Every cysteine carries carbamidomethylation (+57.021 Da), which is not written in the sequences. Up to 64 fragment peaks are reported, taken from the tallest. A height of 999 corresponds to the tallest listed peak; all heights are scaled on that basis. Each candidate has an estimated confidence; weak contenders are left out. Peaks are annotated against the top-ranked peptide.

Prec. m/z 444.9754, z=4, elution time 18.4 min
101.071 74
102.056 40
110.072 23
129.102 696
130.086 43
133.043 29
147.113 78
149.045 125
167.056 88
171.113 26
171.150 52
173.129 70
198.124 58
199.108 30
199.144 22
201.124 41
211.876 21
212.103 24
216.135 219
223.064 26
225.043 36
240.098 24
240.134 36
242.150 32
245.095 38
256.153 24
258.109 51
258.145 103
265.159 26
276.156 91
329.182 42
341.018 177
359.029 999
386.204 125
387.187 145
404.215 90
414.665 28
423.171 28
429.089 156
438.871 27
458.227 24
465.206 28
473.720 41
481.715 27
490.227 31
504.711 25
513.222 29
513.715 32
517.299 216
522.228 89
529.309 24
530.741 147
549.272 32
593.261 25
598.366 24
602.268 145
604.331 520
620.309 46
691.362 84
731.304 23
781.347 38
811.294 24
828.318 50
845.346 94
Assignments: y1 +K 147.113, y2 +E 276.156, y3 +Q 404.215, y4 +L 517.299, y5 +S 604.331, b2 +SK 216.135, b8^2 473.720, b9^2 +N 530.741, y1-18 129.102, y1-17 130.086, y2-18 258.145, y3-18 386.204, y3-17 387.187, b2-18 198.124, b2-17 199.108, b8-17^2 465.206, b9-17^2 522.228, internal SLQ 329.182, internal SLQE 458.227, internal PM(ox)KEDN 731.304, immonium Q 101.071, immonium E 102.056
Match: SKPM(ox)KEDNNLSLQEK
Conf.: 0.99
Alternatives: none
Theoretical neutral mass: 1775.8724 Da
Share of listed intensity explained: 50%
Source protein: Ras GTPase-activating-like protein IQGAP1 (Iqgap1, Q9JKF1)
Protein positions: 1441-1455
Order taken from the database: S1-K2, P3-N8

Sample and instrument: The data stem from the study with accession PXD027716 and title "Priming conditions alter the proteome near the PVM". The sample is from Mus musculus. Recorded for this sample: strain: T. gondii ME49 expressing GFP and luciferase; material: bone marrow-derived dendritic cells; treatment: Toxoplasma gondii infection; time: 2 h post-infection. The sample was digested using trypsin. Spectra were recorded on Q Exactive HF using HCD fragmentation.